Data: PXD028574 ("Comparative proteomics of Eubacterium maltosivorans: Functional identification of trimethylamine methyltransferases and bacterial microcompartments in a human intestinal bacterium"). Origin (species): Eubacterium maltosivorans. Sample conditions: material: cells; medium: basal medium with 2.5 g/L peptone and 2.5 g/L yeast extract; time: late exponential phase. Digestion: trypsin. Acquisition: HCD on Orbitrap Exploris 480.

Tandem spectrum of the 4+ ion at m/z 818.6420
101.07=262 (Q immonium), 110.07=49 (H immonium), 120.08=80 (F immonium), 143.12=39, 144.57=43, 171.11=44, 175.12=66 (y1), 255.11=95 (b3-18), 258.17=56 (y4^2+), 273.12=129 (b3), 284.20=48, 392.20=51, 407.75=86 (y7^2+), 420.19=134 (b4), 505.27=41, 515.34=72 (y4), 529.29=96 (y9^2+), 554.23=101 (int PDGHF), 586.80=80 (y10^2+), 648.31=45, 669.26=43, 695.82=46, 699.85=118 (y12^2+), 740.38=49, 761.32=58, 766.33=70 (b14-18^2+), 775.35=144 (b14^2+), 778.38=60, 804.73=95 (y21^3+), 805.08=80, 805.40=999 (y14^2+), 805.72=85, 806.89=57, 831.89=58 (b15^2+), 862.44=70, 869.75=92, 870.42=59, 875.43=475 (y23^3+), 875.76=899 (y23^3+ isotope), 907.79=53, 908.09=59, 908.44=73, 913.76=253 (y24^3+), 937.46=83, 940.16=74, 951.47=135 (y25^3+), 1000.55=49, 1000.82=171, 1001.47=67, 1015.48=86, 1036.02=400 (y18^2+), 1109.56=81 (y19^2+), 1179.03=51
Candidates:
- GSQFLDPDGHFPNHIPNPEDQDAIDAIRR: secure
Calculated mass: 3270.5443 Da
Bonds covered: 15 of 28
Source protein: Phosphomannomutase/phosphoglucomutase (CPZ25_015440, A0A4P9CDA5)
Organism: Eubacterium maltosivorans
Observed mass: 3270.539 Da
Order not shown by the fragments: G1-Q3, P7-D8, G9-H10, P12-H14, P16-N17, P18-E19, Q21-D22, A23-D25, A26-R28